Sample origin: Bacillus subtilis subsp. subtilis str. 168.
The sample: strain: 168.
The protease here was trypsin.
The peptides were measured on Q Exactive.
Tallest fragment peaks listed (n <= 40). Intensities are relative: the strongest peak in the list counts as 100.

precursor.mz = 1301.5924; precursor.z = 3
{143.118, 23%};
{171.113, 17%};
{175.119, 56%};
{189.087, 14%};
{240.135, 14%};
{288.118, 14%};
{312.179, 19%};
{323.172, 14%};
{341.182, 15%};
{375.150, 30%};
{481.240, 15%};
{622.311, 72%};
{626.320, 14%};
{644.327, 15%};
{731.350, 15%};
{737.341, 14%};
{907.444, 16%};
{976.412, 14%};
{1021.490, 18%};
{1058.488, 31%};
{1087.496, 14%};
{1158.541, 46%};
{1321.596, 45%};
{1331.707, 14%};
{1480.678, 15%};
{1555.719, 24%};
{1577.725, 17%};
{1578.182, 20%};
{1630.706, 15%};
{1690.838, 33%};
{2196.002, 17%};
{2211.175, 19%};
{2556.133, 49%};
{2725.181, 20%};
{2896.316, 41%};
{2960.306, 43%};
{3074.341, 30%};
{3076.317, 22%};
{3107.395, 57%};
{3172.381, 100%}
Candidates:
1) GLSTADVSPNGIMSPFDESM[+15.9949]TSLNLYHNGIDFYHR isolated at M+1 - 85%
Elemental formula: C170H253N45O57S2; Bond coverage: 13 of 34
What each peak is: 175.12 -> y1, 312.18 -> y2, 622.31 -> y4, 737.34 -> y5, 907.44 -> y7, 1021.49 -> y8, 1158.54 -> y9, 1321.60 -> y10, 2960.31 -> y25, 1480.68 -> y25²⁺, 3074.34 -> y26, 171.11 -> b2, 644.33 -> b7, 731.35 -> b8, 2196.00 -> y18-NH3, 1577.73 -> y27-NH3²⁺, 240.14 -> b3-H2O, 341.18 -> b4-H2O, 626.32 -> b7-H2O, 143.12 -> a2, 189.09 -> internal ST, 288.12 -> internal TAD, 375.15 -> internal STAD